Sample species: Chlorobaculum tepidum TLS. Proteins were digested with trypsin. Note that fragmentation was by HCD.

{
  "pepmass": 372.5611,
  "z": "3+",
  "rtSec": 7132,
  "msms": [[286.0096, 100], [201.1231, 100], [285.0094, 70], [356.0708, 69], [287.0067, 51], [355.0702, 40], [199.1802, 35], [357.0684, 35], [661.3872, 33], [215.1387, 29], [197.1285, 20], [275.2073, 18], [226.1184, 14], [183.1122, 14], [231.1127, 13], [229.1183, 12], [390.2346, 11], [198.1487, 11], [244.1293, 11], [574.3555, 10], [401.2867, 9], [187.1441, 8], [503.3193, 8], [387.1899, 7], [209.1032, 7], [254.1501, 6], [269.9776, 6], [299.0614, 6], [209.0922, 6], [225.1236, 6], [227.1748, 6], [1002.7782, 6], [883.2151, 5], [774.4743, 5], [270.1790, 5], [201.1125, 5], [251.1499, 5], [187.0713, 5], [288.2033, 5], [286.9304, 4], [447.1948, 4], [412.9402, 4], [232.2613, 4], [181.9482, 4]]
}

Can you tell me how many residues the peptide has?
Peptide length = 10 residues.

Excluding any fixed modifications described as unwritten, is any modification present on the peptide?
None to report.

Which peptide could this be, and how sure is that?
- DLLLSALDKK | firm, 99%

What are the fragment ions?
{"a2": 201.1231, "y6": 661.3872, "y2": 275.2073, "b2": 229.1183, "y3": 390.2346, "y5": 574.3555, "y4": 503.3193, "internal-SALD": 387.1899, "y7": 774.4743}

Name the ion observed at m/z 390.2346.
The peak at m/z 390.2346 is y3: the last 3 residues (DKK), charge 1+.

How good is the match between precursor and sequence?
A theoretical m/z of 372.5605 puts the error at +1.5 ppm.

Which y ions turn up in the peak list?
y2, y3, y4, y5, y6 and y7.